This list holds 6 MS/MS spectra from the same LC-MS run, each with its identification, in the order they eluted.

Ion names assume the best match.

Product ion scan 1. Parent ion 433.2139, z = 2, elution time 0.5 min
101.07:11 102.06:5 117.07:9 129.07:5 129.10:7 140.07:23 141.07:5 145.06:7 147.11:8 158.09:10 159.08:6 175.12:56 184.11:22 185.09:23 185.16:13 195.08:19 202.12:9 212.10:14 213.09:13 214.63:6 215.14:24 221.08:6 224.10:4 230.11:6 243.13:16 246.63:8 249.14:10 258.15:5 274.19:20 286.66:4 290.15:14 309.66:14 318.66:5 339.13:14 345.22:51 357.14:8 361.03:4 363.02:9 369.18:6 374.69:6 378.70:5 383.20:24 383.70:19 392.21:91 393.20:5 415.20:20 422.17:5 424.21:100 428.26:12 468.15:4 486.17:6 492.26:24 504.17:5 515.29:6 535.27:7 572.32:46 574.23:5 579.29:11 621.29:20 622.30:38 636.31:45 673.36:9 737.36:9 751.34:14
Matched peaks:
ion	m/z
prec-H2O 2+	424.21
y1	175.12
y3	345.22
y6-CH4SO	572.32
y6	636.31
y4	492.26
y2	274.19
b2-H2O	212.10
y5 2+	290.15
y6-H2O 2+	309.66
b2-NH3	213.09
y4-CH4SO	428.26
y5	579.29
a1	101.07
y1-NH3	158.09
int(GS-CO)	117.07
y7-CH4SO	673.36
a2	202.12
y7	737.36
y4 2+	246.63
b4-NH3	357.14
int(GS)	145.06
y5-CH4SO	515.29
int(TG)	159.08
b2	230.11
y7 2+	369.18
y4-CH4SO 2+	214.63
y5-CH4SO 2+	258.15
y6 2+	318.66
b6-H2O	574.23
b5-NH3	504.17
int(TG-H2O)	141.07
y6-CH4SO 2+	286.66
Suggested sequence: QTGSM[Oxidation]AVR (prob. 0.99)

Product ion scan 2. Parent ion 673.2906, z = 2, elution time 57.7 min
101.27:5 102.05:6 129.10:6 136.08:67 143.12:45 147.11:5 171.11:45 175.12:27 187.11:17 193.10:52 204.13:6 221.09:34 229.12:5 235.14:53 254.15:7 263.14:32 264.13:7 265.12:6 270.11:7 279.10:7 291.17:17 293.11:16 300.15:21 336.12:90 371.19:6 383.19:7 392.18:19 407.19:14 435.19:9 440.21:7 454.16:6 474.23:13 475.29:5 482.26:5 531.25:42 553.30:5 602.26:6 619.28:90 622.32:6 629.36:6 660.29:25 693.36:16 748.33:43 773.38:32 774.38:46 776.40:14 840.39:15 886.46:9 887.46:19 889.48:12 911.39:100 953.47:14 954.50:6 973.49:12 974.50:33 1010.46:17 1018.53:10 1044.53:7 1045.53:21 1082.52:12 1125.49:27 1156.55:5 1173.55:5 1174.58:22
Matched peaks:
ion	m/z
b3	336.12
y5	619.28
imm(Y)	136.08
a2	193.10
y6	748.33
b2	221.09
y9	1125.49
y1	175.12
y8	1010.46
int(YE)	293.11
a4	407.19
b4	435.19
int(YD)	279.10
int(YE-CO)	265.12
y5-NH3	602.26
imm(E)	102.05
Suggested sequence: GYDVYEPSMER (prob. 0.99)
Likely also present: VYEIM[Oxidation]AM[Oxidation]ALSGK (2+, m/z 672.83): y1 147.11, y2 204.13, b2 263.14, y3 291.17, b3 392.18, y6 622.32, y7 693.36, y8 840.39, y9 953.47, y10 1082.52

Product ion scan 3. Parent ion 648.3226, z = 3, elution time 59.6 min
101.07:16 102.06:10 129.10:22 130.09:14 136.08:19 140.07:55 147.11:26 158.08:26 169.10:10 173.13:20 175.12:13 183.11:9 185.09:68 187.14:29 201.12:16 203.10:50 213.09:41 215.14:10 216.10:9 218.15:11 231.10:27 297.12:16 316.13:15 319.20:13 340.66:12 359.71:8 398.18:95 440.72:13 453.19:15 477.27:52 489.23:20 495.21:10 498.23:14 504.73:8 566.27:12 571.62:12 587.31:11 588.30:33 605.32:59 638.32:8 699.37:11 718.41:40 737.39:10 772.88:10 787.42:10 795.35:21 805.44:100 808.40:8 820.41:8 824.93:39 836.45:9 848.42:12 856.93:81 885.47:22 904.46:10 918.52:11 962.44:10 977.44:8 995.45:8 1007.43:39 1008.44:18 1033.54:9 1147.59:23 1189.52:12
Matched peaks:
ion	m/z
y8	805.44
y16 2+	856.93
y6	605.32
y5	477.27
a2	203.10
b2-H2O	213.09
y7	718.41
b9-H2O	1007.43
y16-CH4SO 2+	824.93
y6-NH3	588.30
b2	231.10
y1	147.11
y11	1147.59
y1-H2O	129.10
y2-NH3	201.12
imm(Q)	101.07
int(PAM[Oxidation]H)	453.19
int(PAM[Oxidation])	316.13
y1-NH3	130.09
y3	319.20
y16-NH3 2+	848.42
int(PAM[Oxidation]HI)	566.27
y16 3+	571.62
y13 2+	699.37
y6-H2O	587.31
y2	218.15
y9	918.52
y8-H2O	787.42
int(PA)	169.10
y14 2+	772.88
a1	102.06
y10	1033.54
y15 2+	808.40
y7 2+	359.71
Suggested sequence: ETPAM[Oxidation]HINDLSLQGTTAK (prob. 0.99)

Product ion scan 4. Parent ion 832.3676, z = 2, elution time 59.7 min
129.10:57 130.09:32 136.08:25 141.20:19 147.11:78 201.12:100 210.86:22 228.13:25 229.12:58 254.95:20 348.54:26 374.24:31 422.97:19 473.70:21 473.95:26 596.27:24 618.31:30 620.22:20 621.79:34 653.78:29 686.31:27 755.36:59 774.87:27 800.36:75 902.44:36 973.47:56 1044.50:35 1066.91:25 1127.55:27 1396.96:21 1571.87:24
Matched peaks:
ion	m/z
a2	201.12
y1	147.11
prec-CH4SO 2+	800.36
y6	755.36
b2	229.12
y1-H2O	129.10
y8	973.47
y7	902.44
y9	1044.50
y11-CH4SO 2+	621.79
y1-NH3	130.09
y3	374.24
y5	618.31
y11 2+	653.78
y10-CH4SO	1127.55
int(NL)	228.13
y10 2+	596.27
b5	620.22
Suggested sequence: DLEDM[Oxidation]AAFHEDNLK (prob. 0.99)

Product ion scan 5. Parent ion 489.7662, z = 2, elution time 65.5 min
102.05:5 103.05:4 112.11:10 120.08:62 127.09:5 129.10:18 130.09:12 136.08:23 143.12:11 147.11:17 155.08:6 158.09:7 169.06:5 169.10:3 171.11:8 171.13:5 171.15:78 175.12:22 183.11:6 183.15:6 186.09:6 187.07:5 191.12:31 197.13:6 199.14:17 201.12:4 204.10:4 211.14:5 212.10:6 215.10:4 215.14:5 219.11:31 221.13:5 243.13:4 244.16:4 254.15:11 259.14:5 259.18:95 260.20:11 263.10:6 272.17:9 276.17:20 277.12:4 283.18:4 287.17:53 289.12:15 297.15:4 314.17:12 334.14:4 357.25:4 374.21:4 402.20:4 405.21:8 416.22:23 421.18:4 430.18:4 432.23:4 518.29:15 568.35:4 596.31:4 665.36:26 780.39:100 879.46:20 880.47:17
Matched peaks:
ion	m/z
y6	780.39
a2	171.15
imm(F)	120.08
y5	665.36
y1	175.12
y7	879.46
y2	276.17
b2	199.14
y4	518.29
b3	314.17
y3	405.21
y1-NH3	158.09
int(DF)	263.10
imm(E)	102.05
y2-NH3	259.14
int(LE-CO)	215.14
int(LE)	243.13
int(VD)	215.10
Suggested sequence: VVDFLETR (prob. 0.99)

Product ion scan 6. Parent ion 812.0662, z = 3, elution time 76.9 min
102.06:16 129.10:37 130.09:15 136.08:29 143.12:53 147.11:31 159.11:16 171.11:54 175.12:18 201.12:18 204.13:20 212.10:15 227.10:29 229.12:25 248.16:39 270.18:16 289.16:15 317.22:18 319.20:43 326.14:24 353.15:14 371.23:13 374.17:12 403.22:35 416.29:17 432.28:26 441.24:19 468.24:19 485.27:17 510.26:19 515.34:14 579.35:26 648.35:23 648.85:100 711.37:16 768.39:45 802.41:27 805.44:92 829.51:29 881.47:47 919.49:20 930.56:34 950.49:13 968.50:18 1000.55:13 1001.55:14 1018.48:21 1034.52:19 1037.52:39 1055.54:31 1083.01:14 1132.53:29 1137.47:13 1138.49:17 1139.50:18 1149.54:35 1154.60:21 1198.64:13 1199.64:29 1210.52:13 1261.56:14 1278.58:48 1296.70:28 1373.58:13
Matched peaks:
ion	m/z
b2	171.11
a2	143.12
y1-H2O	129.10
y10	930.56
y1	147.11
y22 2+	1132.53
imm(Y)	136.08
y9	829.51
y20 2+	1018.48
y2	204.13
y3	317.22
y4	416.29
b3	270.18
y3 2+	159.11
imm(E)	102.06
y1-NH3	130.09
y21 2+	1083.01
b13	1373.58
b12	1210.52
Suggested sequence: AVVEGVGDHGC[Carbamidomethyl]EYMTGGTVVVLGK (prob. 0.90)

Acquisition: Organism of origin: Marchantia polymorpha. Sample details: run type: fraction series; material: thallus with rhizoids; pooled conditions: Tak-1, Tak-2, Mpfer-1, Mpmri-1; extract: strong cation exchange fractionation; fraction: SCX fraction 5. Cleavage enzyme: trypsin. Spectra were recorded on Q Exactive Plus using HCD fragmentation.